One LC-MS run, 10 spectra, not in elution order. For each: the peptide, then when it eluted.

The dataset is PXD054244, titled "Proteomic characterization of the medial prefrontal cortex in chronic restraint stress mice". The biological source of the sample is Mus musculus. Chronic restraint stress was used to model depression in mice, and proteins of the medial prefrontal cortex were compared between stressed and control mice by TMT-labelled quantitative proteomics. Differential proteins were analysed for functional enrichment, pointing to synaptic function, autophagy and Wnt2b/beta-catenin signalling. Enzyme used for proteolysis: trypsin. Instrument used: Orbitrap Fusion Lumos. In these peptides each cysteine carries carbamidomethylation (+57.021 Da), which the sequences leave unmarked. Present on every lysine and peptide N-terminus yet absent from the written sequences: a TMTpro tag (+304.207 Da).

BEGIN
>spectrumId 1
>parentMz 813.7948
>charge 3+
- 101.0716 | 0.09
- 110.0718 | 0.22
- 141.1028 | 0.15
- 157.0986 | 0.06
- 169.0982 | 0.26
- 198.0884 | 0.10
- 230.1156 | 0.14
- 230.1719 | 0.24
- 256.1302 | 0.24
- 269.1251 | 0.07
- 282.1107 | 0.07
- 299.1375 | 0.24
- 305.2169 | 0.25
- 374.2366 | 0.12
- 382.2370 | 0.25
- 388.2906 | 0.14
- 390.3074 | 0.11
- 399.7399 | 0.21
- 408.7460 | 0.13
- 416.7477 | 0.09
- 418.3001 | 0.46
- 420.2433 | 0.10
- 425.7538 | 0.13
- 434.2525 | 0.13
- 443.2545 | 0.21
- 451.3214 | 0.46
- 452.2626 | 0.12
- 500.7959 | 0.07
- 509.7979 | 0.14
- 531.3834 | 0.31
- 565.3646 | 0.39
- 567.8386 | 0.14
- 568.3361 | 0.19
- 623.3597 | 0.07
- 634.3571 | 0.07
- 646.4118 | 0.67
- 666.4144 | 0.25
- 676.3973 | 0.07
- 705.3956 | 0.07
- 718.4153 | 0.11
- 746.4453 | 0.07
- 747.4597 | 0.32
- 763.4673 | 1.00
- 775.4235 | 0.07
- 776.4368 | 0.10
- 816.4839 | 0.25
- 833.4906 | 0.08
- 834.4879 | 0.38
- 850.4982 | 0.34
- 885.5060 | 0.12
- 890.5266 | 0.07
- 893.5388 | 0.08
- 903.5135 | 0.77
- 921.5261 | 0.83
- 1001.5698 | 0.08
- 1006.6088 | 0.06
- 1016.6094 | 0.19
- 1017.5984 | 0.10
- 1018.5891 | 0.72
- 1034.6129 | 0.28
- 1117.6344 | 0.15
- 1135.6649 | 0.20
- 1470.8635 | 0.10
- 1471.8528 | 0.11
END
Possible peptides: {"ILDTSSLTQSAPASPTNK": "99%"}
Peak identities:
- 101.0716: immonium Q
- 141.1028: internal-AP-CO
- 169.0982: internal-AP
- 230.1156: internal-TQ
- 256.1302: internal-SAP
- 305.2169: whole tag
- 382.2370: y4++
- 390.3074: a1
- 416.7477: y5-H2O++
- 418.3001: b1
- 425.7538: y5++
- 451.3214: y1
- 452.2626: y6-H2O++
- 500.7959: y7-H2O++
- 509.7979: y7++
- 531.3834: b2
- 565.3646: y2
- 646.4118: b3
- 666.4144: y3
- 746.4453: y4-NH3
- 747.4597: b4
- 763.4673: y4
- 816.4839: b5-H2O
- 834.4879: b5
- 850.4982: y5
- 903.5135: b6-H2O
- 921.5261: b6
- 1001.5698: y7-NH3
- 1006.6088: a7
- 1018.5891: y7
- 1034.6129: b7
- 1135.6649: b8
Eluted at 40.9 min

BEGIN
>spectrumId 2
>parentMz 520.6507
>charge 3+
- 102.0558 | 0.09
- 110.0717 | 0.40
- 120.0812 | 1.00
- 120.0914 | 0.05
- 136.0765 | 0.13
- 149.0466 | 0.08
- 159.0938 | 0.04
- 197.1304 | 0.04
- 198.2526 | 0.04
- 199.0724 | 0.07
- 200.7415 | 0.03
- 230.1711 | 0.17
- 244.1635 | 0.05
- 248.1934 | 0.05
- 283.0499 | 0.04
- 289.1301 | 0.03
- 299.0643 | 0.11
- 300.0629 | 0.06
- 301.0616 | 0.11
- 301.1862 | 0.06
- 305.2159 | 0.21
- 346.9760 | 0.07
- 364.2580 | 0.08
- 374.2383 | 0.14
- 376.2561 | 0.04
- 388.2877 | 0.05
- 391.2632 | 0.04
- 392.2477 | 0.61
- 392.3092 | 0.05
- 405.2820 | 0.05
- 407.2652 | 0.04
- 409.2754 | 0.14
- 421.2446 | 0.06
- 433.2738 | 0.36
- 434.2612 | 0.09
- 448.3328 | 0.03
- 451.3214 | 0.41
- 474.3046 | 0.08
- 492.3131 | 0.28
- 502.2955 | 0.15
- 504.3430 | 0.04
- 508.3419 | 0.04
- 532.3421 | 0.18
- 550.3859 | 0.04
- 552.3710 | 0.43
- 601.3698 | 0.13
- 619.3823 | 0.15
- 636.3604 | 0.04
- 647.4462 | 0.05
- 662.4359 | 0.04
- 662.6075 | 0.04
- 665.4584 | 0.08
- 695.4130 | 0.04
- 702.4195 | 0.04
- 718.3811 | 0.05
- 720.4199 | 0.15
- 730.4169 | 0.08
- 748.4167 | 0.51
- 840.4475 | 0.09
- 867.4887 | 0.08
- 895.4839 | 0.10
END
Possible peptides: {"QVSEFLTK": "99%"}
Peak identities:
- 102.0558: immonium E
- 120.0812: immonium F
- 305.2159: whole tag
- 405.2820: a1
- 433.2738: b1
- 451.3214: y1
- 504.3430: a2
- 532.3421: b2
- 552.3710: y2
- 601.3698: b3-H2O
- 619.3823: b3
- 647.4462: y3-H2O
- 665.4584: y3
- 720.4199: a4
- 730.4169: b4-H2O
- 748.4167: b4
- 867.4887: a5
- 895.4839: b5
Eluted at 41.0 min

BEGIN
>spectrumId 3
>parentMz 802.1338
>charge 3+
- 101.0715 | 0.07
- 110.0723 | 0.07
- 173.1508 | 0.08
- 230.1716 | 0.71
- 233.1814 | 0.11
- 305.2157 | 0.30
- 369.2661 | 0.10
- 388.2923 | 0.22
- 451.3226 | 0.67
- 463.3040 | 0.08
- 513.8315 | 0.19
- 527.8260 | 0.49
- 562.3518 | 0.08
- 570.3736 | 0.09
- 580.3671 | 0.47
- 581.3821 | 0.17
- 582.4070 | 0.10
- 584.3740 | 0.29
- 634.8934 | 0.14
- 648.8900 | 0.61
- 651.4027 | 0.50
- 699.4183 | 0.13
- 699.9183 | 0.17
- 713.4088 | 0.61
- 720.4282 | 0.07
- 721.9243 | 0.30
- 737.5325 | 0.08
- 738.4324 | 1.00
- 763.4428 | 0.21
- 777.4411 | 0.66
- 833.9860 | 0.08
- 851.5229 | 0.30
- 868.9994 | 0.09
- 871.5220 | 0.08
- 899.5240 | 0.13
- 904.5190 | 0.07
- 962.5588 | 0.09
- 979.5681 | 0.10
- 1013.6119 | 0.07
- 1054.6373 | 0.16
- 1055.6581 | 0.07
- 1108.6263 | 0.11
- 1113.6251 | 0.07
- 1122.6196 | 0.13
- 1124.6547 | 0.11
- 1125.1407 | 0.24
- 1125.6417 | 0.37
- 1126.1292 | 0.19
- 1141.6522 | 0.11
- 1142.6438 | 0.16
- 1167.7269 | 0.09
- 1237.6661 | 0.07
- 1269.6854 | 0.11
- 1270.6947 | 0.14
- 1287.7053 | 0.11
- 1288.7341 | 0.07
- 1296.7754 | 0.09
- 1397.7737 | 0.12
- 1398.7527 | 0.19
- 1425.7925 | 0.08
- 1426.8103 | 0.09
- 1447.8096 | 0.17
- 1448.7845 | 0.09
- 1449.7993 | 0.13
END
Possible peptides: {"KTSELEEQLSAEK": "99%"}
Peak identities:
- 101.0715: immonium Q
- 305.2157: whole tag
- 369.2661: b1++
- 451.3226: y1
- 463.3040: b3++
- 527.8260: b4++
- 562.3518: y2-H2O
- 580.3671: y2
- 584.3740: b5++
- 648.8900: b6++
- 651.4027: y3
- 713.4088: b7++
- 720.4282: y4-H2O
- 737.5325: b1
- 738.4324: y4
- 777.4411: b8++
- 833.9860: b9++
- 851.5229: y5
- 868.9994: b10-NH3++
- 904.5190: b11-NH3++
- 962.5588: y6-NH3
- 979.5681: y6
- 1054.6373: b4
- 1108.6263: y7
- 1167.7269: b5
- 1237.6661: y8
- 1296.7754: b6
- 1425.7925: b7
Eluted at 35.9 min

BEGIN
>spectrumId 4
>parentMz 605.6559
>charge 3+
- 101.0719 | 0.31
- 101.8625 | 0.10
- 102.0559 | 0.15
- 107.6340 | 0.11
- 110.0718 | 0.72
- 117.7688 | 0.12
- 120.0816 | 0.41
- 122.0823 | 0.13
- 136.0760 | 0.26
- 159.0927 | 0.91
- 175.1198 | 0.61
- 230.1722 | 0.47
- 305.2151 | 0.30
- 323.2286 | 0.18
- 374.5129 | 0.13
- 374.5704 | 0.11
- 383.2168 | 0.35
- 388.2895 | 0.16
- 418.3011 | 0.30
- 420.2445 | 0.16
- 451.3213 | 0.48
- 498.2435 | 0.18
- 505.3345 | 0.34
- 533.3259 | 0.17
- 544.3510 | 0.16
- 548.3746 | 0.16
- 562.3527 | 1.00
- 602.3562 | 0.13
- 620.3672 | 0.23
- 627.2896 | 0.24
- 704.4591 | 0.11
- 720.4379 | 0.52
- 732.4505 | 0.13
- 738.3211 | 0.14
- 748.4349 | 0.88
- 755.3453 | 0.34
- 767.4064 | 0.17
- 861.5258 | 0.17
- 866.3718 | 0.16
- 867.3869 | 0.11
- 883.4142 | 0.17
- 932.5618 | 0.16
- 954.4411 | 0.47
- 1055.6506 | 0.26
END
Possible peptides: {"LSGWLAQQEDAHR": "99%"}
Peak identities:
- 101.0719: immonium Q
- 102.0559: immonium E
- 110.0718: immonium H
- 159.0927: immonium W
- 175.1198: y1
- 305.2151: whole tag
- 383.2168: y3
- 418.3011: b1
- 498.2435: y4
- 505.3345: b2
- 544.3510: b3-H2O
- 562.3527: b3
- 627.2896: y5
- 720.4379: a4
- 738.3211: y6-NH3
- 748.4349: b4
- 755.3453: y6
- 861.5258: b5
- 866.3718: y7-NH3
- 883.4142: y7
- 932.5618: b6
- 954.4411: y8
Eluted at 39.5 min

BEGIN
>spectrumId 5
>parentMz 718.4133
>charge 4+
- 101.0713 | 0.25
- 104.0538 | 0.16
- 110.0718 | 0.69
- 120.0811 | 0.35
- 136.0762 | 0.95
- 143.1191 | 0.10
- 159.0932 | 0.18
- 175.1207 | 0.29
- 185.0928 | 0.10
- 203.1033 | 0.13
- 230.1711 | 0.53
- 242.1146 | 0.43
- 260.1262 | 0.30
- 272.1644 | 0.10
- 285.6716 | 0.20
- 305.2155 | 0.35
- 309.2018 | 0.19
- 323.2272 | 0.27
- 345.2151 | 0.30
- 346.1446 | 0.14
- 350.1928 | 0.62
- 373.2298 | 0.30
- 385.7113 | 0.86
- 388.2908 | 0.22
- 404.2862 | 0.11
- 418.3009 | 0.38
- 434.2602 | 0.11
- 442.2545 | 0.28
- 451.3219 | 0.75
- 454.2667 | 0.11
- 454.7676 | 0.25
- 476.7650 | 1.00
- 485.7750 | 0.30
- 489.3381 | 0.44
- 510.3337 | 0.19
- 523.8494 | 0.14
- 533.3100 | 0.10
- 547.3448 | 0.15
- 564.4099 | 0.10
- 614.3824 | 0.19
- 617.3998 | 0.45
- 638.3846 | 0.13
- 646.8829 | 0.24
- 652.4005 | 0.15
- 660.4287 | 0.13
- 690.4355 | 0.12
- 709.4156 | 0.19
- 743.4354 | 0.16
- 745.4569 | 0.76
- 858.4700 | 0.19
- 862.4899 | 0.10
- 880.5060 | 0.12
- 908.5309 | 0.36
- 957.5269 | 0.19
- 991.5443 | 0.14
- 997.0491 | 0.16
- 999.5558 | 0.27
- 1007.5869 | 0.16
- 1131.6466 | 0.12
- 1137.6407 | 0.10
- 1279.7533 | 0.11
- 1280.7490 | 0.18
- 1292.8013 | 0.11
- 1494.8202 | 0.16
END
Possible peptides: {"LAQQYVMTSLQQEYKK": "99%"}
Peak identities:
- 101.0713: immonium Q
- 104.0538: immonium M
- 136.0762: immonium Y
- 305.2155: whole tag
- 418.3009: b1
- 451.3219: y1
- 489.3381: b2
- 523.8494: y3++
- 617.3998: b3
- 652.4005: y5++
- 745.4569: b4
- 1007.5869: b6
Eluted at 44.8 min

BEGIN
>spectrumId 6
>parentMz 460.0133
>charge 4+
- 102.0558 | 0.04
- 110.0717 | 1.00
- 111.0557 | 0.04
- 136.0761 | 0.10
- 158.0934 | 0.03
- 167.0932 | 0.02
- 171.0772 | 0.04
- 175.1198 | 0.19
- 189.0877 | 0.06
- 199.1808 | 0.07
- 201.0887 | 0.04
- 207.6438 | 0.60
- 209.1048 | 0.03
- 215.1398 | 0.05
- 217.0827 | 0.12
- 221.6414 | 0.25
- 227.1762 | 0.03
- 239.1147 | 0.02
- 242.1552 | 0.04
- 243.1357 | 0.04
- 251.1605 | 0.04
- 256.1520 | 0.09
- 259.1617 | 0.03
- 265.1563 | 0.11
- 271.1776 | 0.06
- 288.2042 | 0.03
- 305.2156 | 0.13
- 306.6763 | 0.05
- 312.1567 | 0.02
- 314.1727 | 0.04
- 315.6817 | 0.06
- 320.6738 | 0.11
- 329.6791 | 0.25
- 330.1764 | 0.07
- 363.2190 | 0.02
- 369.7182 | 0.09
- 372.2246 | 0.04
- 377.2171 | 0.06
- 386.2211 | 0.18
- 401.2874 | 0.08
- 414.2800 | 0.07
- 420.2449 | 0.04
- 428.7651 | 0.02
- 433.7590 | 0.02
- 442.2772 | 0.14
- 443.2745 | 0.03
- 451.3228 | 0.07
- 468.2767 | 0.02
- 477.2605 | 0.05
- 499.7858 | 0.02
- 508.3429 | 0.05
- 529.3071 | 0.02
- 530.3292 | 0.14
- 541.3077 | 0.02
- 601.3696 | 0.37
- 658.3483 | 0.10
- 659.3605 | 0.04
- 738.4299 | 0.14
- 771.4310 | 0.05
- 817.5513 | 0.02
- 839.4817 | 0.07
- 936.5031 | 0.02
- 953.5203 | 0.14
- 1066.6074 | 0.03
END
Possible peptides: {"HSELINTHAELLR": "99%"}
Peak identities:
- 102.0558: immonium E
- 110.0717: immonium H
- 158.0934: y1-NH3
- 175.1198: y1
- 189.0877: internal-SE-CO
- 199.1808: internal-LI-CO
- 201.0887: internal-AE
- 209.1048: internal-HA
- 215.1398: internal-EL-CO
- 217.0827: internal-SE
- 221.6414: b1++
- 227.1762: internal-LI
- 239.1147: internal-TH
- 243.1357: internal-EL
- 256.1520: b2-H2O++
- 265.1563: b2++
- 271.1776: y2-NH3
- 288.2042: y2
- 305.2156: whole tag
- 314.1727: internal-AEL
- 320.6738: b3-H2O++
- 329.6791: b3++
- 369.7182: y6++
- 377.2171: b4-H2O++
- 386.2211: b4++
- 401.2874: y3
- 414.2800: a1
- 420.2449: y7++
- 433.7590: b5-H2O++
- 442.2772: b1
- 477.2605: y8++
- 499.7858: b6++
- 529.3071: b2
- 530.3292: y4
- 541.3077: b7-H2O++
- 601.3696: y5
- 658.3483: b3
- 738.4299: y6
- 771.4310: b4
- 839.4817: y7
- 953.5203: y8
- 1066.6074: y9
Eluted at 27.9 min

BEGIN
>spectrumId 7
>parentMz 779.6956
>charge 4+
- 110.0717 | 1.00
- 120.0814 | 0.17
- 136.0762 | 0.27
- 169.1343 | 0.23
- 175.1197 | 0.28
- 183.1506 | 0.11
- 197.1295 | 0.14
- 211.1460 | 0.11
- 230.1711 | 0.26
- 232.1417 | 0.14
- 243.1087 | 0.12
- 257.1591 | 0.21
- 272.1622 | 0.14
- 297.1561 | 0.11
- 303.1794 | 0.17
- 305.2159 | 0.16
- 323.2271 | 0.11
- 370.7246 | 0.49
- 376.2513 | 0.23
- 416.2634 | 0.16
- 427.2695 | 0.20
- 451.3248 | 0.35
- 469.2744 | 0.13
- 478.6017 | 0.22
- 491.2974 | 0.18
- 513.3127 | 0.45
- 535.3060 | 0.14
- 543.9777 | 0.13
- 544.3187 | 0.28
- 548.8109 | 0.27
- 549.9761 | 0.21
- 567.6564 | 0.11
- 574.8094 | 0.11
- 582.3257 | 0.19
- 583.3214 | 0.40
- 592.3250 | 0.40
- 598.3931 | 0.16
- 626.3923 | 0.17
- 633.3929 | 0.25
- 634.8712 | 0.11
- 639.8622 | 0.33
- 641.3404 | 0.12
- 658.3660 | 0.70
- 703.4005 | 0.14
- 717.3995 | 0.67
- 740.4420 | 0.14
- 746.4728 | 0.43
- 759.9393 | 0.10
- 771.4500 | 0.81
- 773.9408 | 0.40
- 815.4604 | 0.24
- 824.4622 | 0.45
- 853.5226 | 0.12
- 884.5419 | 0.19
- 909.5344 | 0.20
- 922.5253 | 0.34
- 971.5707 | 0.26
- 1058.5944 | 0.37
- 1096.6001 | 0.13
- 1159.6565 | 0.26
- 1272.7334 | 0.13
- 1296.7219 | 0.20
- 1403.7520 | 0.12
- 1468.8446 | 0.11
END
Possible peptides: {"AHINIQDSIHLTPVLTSSILNQIAGR": "99%"}
Peak identities:
- 110.0717: immonium H
- 169.1343: internal-PV-CO
- 175.1197: y1
- 197.1295: internal-PV
- 232.1417: y2
- 243.1087: internal-NQ
- 257.1591: b2++
- 303.1794: y3
- 305.2159: whole tag
- 370.7246: b4++
- 376.2513: b1
- 416.2634: y4
- 427.2695: b5++
- 478.6017: b10+++
- 491.2974: b6++
- 513.3127: b2
- 544.3187: y5
- 548.8109: b7++
- 549.9761: b12+++
- 582.3257: b13+++
- 583.3214: b8-H2O++
- 592.3250: b8++
- 598.3931: a3
- 626.3923: b3
- 639.8622: b9-H2O++
- 641.3404: y6-NH3
- 658.3660: y6
- 717.3995: b10++
- 740.4420: b4
- 771.4500: y7
- 773.9408: b11++
- 815.4604: b12-H2O++
- 824.4622: b12++
- 853.5226: b5
- 884.5419: y8
- 922.5253: b14++
- 971.5707: y9
- 1058.5944: y10
- 1096.6001: b7
- 1159.6565: y11
- 1272.7334: y12
- 1296.7219: b9
- 1468.8446: y14
Eluted at 54.4 min

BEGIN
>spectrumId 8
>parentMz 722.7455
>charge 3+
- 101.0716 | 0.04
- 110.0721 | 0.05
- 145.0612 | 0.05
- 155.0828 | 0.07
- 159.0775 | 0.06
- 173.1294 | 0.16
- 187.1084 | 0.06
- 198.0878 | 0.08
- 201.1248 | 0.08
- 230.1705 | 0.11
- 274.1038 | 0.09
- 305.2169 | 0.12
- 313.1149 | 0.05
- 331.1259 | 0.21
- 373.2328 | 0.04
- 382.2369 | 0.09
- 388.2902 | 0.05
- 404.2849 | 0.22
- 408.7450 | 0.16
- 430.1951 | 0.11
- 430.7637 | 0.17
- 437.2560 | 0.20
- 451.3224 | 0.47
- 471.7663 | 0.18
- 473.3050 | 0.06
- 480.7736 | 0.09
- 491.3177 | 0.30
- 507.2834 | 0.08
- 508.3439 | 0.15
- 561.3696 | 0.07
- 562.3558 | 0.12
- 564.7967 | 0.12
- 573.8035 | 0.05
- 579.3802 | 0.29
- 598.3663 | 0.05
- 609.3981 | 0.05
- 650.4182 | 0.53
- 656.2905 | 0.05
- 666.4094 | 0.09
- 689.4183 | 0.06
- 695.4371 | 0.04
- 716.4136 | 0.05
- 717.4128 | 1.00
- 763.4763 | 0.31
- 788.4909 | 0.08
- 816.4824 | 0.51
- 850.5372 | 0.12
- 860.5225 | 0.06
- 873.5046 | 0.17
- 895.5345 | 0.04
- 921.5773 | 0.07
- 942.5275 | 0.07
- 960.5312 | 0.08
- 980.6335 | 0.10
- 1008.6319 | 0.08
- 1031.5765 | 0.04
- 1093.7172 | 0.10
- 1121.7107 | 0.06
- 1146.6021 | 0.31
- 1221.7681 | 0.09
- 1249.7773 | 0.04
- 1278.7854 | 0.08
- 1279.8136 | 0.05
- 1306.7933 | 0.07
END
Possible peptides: {"VSPEVGSADVASIAQK": "90%"}
Peak identities:
- 101.0716: immonium Q
- 145.0612: internal-GS
- 159.0775: internal-SA
- 173.1294: internal-SI-CO
- 201.1248: internal-SI
- 274.1038: internal-SAD
- 305.2169: whole tag
- 331.1259: internal-GSAD
- 404.2849: b1
- 451.3224: y1
- 473.3050: b2-H2O
- 491.3177: b2
- 561.3696: y2-H2O
- 562.3558: y2-NH3
- 579.3802: y2
- 650.4182: y3
- 689.4183: a4
- 716.4136: y12-H2O++
- 717.4128: b4
- 788.4909: a5
- 816.4824: b5
- 850.5372: y5
- 873.5046: b6
- 921.5773: y6
- 942.5275: b7-H2O
- 960.5312: b7
- 1031.5765: b8
- 1146.6021: b9
Eluted at 39.3 min

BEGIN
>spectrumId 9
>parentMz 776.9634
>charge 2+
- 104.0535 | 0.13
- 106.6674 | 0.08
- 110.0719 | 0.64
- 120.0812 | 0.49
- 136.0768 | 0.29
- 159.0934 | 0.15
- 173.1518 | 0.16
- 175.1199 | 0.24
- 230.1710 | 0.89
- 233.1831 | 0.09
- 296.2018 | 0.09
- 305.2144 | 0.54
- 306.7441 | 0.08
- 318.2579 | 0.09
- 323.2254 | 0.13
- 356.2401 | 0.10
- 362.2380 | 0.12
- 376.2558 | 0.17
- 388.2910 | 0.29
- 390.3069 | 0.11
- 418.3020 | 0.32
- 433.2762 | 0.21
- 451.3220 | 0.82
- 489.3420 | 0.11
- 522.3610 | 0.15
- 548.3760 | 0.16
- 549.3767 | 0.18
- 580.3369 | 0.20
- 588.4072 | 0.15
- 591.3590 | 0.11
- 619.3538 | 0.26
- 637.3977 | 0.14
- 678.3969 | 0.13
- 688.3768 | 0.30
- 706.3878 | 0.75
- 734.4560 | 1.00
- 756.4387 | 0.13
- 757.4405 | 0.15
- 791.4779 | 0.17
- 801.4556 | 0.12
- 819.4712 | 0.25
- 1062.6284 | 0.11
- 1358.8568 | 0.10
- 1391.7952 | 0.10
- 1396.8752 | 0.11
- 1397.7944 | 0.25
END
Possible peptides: {"GAWSIPWK": "99%"}
Peak identities:
- 159.0934: immonium W
- 305.2144: whole tag
- 362.2380: b1
- 433.2762: b2
- 451.3220: y1
- 591.3590: a3
- 619.3538: b3
- 637.3977: y2
- 678.3969: a4
- 688.3768: b4-H2O
- 706.3878: b4
- 734.4560: y3
- 791.4779: a5
- 801.4556: b5-H2O
- 819.4712: b5
Eluted at 50.0 min

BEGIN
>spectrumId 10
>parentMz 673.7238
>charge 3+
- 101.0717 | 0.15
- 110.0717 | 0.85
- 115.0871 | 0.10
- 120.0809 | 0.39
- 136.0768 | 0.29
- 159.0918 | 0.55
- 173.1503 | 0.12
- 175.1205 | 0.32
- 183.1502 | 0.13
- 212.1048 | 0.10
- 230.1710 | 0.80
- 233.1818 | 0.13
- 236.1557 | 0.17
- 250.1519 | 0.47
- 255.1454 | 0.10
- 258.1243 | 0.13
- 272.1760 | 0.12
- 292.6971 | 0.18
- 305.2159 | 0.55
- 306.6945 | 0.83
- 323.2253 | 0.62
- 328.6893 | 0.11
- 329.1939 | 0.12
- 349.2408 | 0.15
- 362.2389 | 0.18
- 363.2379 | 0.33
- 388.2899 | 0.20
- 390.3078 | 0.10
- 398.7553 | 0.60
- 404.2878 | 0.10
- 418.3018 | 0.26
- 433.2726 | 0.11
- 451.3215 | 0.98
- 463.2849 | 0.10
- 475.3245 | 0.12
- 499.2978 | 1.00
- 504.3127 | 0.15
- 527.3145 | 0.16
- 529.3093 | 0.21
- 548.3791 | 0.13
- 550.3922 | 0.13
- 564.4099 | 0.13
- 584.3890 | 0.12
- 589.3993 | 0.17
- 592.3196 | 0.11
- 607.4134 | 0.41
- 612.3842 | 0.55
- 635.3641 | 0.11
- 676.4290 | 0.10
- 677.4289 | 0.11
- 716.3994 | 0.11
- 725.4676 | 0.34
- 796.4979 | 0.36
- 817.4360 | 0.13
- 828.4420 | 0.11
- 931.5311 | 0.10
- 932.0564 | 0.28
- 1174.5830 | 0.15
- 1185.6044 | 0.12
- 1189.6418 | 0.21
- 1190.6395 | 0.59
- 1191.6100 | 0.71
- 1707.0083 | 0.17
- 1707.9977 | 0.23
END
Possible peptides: {"GHLIAWANNMGVK": "99%"}
Peak identities:
- 110.0717: immonium H
- 159.0918: immonium W
- 250.1519: b2++
- 258.1243: internal-AW
- 305.2159: whole tag
- 306.6945: b3++
- 362.2389: b1
- 363.2379: b4++
- 398.7553: b5++
- 451.3215: y1
- 499.2978: b2
- 527.3145: b7++
- 550.3922: y2
- 584.3890: a3
- 589.3993: y3-H2O
- 607.4134: y3
- 612.3842: b3
- 725.4676: b4
- 796.4979: b5
Eluted at 41.2 min